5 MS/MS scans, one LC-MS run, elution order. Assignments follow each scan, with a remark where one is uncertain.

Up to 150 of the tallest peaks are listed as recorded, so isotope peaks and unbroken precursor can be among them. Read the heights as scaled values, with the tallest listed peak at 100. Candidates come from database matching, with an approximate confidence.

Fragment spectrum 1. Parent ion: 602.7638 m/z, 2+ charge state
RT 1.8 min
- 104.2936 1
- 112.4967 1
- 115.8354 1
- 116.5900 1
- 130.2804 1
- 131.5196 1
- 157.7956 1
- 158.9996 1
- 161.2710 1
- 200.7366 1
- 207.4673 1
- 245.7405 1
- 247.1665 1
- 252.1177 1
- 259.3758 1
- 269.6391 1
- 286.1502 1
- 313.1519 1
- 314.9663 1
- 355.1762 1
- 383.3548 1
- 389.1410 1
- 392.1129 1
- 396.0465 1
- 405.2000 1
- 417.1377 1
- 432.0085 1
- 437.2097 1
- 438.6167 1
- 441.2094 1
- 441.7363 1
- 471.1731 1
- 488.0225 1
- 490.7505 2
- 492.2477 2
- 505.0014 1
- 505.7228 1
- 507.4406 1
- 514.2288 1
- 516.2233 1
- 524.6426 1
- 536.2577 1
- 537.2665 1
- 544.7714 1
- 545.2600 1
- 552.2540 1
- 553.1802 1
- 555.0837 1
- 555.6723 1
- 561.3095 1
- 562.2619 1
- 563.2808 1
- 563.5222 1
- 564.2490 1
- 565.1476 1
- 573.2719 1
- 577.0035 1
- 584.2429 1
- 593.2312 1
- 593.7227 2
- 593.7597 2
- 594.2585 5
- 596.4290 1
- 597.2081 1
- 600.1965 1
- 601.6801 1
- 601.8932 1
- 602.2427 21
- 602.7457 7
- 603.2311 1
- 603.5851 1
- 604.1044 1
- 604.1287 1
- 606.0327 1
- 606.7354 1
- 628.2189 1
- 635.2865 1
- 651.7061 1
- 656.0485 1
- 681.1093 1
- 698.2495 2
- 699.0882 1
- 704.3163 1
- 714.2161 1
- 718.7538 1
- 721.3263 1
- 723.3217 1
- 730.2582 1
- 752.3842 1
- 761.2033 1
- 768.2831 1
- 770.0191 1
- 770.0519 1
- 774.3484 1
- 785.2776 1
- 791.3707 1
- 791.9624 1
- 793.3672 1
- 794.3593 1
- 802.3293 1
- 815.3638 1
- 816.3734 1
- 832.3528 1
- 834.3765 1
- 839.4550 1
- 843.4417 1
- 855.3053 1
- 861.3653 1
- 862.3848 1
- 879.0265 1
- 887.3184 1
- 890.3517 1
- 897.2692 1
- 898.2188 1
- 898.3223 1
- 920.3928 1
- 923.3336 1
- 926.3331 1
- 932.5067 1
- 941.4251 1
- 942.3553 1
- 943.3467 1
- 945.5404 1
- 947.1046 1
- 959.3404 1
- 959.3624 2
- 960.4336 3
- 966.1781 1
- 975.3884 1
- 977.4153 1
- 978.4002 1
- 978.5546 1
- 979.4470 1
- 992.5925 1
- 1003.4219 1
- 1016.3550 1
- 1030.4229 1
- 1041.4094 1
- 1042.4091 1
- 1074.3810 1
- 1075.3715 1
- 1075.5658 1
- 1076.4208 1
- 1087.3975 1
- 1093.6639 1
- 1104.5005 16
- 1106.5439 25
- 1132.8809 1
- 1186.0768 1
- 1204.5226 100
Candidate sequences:
* RES(ph)ASSSSSVK, long shot, 35%
* RESAS(ph)SSSSVK, long shot, 25%
* RESASS(ph)SSSVK, long shot, 25%
The site of the modification is ambiguous.
Protein: DNA methyltransferase 1-associated protein 1 (DMAP1, Q9NPF5); Residues: 452-462
Peaks accounted for, assuming the first: 752.3842 is y8+, 286.1502 is b2+ +RE, 698.2495 is b6+, 785.2776 is b7+ +S, 959.3624 is b9+ +SS, 1030.4229 is y10-H2O+, 355.1762 is b3-H3PO4+, 774.3484 is b8-H3PO4+, 861.3653 is b9-H3PO4+, 471.1731 is b9-H2O++, 960.4336 is b10-H3PO4+, 593.7597 is prec-H2O++, 594.2585 is prec-NH3++, 1204.5226 is prec+

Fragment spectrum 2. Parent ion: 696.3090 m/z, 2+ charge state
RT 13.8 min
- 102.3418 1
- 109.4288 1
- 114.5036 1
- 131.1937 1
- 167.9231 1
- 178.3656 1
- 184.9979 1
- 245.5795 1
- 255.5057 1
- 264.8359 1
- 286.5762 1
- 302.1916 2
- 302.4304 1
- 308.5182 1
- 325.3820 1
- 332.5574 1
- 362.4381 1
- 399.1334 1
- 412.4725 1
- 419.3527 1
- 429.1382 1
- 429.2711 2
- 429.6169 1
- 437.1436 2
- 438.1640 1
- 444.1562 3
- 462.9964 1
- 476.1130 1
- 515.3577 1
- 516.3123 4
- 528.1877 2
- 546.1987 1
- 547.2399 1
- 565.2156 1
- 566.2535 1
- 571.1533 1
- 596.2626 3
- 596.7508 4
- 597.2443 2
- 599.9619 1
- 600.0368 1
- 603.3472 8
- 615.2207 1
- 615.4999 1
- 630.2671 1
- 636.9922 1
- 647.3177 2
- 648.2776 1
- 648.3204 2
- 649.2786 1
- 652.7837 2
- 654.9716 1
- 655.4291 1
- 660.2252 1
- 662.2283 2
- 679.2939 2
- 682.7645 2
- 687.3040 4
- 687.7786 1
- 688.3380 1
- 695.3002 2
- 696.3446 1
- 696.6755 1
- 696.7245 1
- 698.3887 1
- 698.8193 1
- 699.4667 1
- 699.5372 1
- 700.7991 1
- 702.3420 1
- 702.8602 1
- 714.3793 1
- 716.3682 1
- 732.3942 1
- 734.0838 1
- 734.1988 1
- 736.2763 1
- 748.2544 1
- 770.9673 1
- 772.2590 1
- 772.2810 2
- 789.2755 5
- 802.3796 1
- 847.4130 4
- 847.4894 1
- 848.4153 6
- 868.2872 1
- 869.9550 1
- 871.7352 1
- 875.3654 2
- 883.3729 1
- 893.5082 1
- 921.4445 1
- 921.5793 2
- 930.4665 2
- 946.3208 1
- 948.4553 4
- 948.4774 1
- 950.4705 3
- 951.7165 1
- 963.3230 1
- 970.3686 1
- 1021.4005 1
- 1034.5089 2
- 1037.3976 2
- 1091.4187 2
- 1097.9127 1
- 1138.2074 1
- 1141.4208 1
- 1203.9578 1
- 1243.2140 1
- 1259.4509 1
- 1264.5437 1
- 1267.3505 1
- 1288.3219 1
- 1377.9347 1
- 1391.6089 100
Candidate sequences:
* SLY(ph)TDESSKPGK, near certain, 98%
Chemical formula: C56H91N14O25P; Protein: Nucleolar and spindle-associated protein 1 (NUSAP1, Q9BXS6); Residues: 163-174
Peaks accounted for: 516.3123 is y5+, 603.3472 is y6+ +S, 732.3942 is y7+ +E, 847.4130 is y8+ +D, 948.4553 is y9+ +T, 652.7837 is y11++ +LY(ph), 444.1562 is b3+ +SLY(ph), 660.2252 is b5+ +TD, 789.2755 is b6+ +E, 963.3230 is b8+ +SS, 1091.4187 is b9+ +K, 714.3793 is y7-H2O+, 930.4665 is y9-H2O+, 647.3177 is prec-H3PO4++, 687.3040 is prec-H2O++, 1391.6089 is prec+

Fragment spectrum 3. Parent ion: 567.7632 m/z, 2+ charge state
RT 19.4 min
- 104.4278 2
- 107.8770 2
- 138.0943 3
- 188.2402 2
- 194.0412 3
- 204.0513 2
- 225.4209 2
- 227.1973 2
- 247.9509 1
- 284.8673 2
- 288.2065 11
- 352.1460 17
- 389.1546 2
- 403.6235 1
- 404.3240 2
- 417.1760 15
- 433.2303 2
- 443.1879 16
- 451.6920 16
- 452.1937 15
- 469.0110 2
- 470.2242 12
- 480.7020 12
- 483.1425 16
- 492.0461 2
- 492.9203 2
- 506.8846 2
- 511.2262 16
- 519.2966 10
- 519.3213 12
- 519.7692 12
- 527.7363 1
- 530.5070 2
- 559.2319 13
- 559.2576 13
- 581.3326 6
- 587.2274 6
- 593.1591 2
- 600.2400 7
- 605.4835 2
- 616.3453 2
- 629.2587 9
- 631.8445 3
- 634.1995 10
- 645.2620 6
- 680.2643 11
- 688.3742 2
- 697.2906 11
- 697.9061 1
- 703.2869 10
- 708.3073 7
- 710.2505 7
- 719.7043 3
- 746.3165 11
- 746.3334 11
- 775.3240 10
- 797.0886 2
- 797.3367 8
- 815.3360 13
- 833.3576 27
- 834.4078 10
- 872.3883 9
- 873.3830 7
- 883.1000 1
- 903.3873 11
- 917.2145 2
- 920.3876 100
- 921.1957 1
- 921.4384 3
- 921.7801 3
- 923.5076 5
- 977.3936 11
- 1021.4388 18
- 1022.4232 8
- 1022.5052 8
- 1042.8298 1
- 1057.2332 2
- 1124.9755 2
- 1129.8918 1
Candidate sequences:
* LTSSTY(ph)NLR, very likely, 95%
Chemical formula: C45H76N13O19P; Protein: Isoform 3 of Ligand-dependent corepressor (LCOR, Q96JN0-3); Residues: 1036-1044
Peaks accounted for: 288.2065 is y2+ +LR, 746.3165 is y5+ +TY(ph)N, 833.3576 is y6+ +S, 417.1760 is y6++, 920.3876 is y7+ +S, 1021.4388 is y8+ +T, 511.2262 is y8++, 815.3360 is y6-H2O+, 451.6920 is y7-H2O++, 559.2576 is prec-NH3++, 452.1937 is y7-H2O++ isotope

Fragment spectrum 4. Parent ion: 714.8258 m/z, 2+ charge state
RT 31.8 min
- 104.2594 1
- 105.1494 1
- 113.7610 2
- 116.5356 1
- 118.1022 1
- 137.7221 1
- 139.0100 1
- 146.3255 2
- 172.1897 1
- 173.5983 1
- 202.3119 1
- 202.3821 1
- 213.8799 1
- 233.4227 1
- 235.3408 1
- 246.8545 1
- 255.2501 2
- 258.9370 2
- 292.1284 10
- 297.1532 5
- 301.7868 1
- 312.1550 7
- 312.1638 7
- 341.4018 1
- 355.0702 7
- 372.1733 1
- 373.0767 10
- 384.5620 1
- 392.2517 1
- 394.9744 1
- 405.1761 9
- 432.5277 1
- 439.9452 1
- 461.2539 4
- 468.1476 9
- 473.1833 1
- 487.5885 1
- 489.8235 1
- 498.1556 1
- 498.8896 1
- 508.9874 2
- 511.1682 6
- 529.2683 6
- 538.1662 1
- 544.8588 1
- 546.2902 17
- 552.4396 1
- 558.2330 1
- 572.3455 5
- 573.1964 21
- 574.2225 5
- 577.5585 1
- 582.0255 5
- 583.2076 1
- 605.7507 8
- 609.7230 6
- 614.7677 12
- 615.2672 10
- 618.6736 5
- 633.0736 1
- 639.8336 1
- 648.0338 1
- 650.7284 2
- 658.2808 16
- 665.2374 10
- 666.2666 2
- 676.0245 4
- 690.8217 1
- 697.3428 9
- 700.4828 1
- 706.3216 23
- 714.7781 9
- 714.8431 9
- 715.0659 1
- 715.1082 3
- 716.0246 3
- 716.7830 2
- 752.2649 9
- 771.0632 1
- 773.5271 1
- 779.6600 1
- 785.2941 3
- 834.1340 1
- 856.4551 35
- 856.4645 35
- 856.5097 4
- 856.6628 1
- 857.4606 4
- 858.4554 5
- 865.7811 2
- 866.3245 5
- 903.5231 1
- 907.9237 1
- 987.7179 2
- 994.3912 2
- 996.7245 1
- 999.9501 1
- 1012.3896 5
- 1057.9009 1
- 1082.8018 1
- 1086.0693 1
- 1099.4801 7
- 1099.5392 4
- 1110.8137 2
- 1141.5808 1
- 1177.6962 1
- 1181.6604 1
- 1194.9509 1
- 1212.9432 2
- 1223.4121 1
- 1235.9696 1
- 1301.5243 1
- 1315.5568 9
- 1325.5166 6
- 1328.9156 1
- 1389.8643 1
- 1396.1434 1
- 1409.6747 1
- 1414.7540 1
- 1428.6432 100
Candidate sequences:
* LSEY(ph)PNVEELR, near certain, 99%
Chemical formula: C59H94N15O24P; Protein: Rho guanine nucleotide exchange factor 12 (ARHGEF12, Q9NZN5); Residues: 1001-1011
Peaks accounted for: 546.2902 is y4+, 856.4551 is y7+ +PNV, 1099.4801 is y8+ +Y(ph), 614.7677 is y9++ +E, 1315.5568 is y10+ +S, 658.2808 is y10++, 573.1964 is b4+, 1012.3896 is b8+, 529.2683 is y4-NH3+, 605.7507 is y9-H2O++, 312.1550 is b3-H2O+, 866.3245 is b7-NH3+, 994.3912 is b8-H2O+, 706.3216 is prec-NH3++, 1428.6432 is prec+, 615.2672 is y9++ isotope

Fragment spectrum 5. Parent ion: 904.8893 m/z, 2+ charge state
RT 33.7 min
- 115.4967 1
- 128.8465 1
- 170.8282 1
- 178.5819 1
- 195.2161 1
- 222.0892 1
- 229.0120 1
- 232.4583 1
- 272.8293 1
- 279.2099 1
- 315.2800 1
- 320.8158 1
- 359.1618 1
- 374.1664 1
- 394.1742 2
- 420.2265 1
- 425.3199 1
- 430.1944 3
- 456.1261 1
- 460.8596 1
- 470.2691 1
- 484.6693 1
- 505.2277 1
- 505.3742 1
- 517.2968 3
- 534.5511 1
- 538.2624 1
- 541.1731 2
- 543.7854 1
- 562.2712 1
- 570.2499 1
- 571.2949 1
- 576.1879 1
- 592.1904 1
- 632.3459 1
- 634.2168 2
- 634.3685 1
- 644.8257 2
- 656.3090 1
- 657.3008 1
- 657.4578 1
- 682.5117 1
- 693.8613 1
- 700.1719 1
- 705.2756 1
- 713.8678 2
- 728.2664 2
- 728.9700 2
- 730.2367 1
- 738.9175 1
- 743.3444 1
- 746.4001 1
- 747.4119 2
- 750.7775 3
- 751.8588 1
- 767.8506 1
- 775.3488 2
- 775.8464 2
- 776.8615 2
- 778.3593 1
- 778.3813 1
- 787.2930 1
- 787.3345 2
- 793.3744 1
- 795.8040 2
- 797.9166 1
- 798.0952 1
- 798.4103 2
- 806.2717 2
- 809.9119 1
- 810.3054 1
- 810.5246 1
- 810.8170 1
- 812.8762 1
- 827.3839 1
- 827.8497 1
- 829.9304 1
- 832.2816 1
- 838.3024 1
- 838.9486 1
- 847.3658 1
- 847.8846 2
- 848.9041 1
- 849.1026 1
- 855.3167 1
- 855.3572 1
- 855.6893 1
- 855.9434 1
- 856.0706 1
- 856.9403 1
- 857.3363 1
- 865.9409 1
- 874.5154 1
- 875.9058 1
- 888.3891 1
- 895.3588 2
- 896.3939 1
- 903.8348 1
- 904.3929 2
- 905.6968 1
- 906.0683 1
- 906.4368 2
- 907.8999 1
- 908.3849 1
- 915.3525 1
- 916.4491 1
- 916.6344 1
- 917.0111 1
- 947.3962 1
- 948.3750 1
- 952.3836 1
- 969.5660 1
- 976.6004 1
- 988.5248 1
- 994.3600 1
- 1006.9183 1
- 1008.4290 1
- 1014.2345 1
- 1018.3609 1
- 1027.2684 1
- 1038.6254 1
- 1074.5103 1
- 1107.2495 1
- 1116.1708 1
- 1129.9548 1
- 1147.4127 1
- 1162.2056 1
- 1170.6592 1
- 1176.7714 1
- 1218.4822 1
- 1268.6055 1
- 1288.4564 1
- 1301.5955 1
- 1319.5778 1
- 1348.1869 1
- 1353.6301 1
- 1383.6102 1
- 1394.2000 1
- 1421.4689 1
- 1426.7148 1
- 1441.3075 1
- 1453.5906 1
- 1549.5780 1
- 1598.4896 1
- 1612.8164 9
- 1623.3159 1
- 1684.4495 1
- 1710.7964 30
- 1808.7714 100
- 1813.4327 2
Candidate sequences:
* SAS(ph)QSS(ph)LDKLDQELK, long shot, 35%
* SASQS(ph)S(ph)LDKLDQELK, long shot, 15%
* SAS(ph)QS(ph)SLDKLDQELK, long shot, 15%
* S(ph)ASQSS(ph)LDKLDQELK, long shot, 10%
The site of the modification is ambiguous.
Peaks accounted for, assuming the first: 517.2968 is y4+, 988.5248 is y8+, 1268.6055 is y10+ +S(ph)L, 541.1731 is b5+, 1549.5780 is b13+, 1170.6592 is y10-H3PO4+, 776.8615 is y13-H3PO4++, 838.3024 is b8-H3PO4+, 896.3939 is prec-NH3++, 1808.7714 is prec+

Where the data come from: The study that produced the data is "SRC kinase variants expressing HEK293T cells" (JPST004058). Material from Homo sapiens was analysed. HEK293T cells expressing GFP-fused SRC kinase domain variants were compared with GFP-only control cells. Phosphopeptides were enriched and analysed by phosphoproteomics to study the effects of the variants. Digestion of the proteins employed trypsin.